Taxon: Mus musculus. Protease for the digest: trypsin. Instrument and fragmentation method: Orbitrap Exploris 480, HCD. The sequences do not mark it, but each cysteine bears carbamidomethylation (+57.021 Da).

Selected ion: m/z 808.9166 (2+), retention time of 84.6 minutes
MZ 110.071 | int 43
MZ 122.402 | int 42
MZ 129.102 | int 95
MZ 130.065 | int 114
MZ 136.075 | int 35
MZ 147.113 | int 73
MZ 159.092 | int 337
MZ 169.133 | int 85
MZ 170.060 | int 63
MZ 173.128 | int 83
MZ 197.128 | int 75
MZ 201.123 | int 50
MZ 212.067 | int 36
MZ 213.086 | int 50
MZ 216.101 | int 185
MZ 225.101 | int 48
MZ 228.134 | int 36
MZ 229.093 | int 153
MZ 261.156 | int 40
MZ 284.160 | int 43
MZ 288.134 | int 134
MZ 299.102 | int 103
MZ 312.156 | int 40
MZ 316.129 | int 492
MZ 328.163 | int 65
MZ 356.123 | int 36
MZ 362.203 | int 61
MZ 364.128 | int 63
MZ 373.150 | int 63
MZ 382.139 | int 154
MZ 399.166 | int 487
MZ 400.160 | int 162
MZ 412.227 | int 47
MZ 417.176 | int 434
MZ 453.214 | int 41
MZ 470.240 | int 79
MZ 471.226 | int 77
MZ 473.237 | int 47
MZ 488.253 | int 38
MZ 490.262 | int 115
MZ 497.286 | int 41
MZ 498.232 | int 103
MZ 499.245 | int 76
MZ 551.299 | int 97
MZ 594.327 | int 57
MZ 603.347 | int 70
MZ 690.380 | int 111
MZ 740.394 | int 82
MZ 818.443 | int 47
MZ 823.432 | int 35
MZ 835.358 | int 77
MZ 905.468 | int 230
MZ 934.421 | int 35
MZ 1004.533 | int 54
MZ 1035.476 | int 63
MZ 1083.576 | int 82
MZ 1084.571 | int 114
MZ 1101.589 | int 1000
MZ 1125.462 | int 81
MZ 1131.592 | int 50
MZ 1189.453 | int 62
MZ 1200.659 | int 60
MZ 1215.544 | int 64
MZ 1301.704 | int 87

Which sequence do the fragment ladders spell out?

Precursor neutral mass is 1615.819 Da (m/z 808.9166, charge state 2+).

y series, read from the C-terminus, starting from water plus a proton (19.018):
y1 147.113: +128.095 = K
y2 261.156: +114.043 = N
y3 362.203: +101.047 = T
y4 490.262: +128.059 = Q
y5 603.347: +113.085 = L/I
y6 690.380: +87.033 = S
y7 818.443: +128.063 = Q
y8 905.468: +87.025 = S
y9 1004.533: +99.065 = V
y10 1101.589: +97.056 = P
y11 1200.659: +99.070 = V
y12 1301.704: +101.045 = T
End of the y ladder to MH+: 315.12 = possibly E + W (order not shown)

The b ladder begins at 1.007 (a proton) and is read from the N-terminus:
b2 316.129: +315.122 = possibly E + W (order not shown)
b3 417.176: +101.047 = T

Result: [gap 315.122]TVPVSQSLQTNK, incomplete where a mass is shown. Any L could be I.

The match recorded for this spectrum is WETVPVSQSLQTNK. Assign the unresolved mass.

WE accounts for the 315.122 gap (calc. 315.122).
The peptide's calculated mass is 1615.821 Da.

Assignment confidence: 0.99
Fragment ions: y10 (1101.59) | b2 (316.13) | b3-H2O (399.17) | b3 (417.18) | W immonium (159.09) | y8 (905.47) | a2 (288.13) | y4 (490.26) | y10-NH3 (1084.57) | y6 (690.38) | b4-H2O (498.23) | y10²⁺ (551.30) | y1-H2O (129.10) | y12 (1301.70) | internal VP-CO (169.13) | internal TV-CO (173.13) | y10-H2O (1083.58) | internal VP (197.13) | y1 (147.11) | y5 (603.35) | y3 (362.20) | y11 (1200.66) | y9 (1004.53) | internal TV (201.12) | y4-NH3 (473.24) | y7 (818.44) | internal PVS (284.16) | y2 (261.16)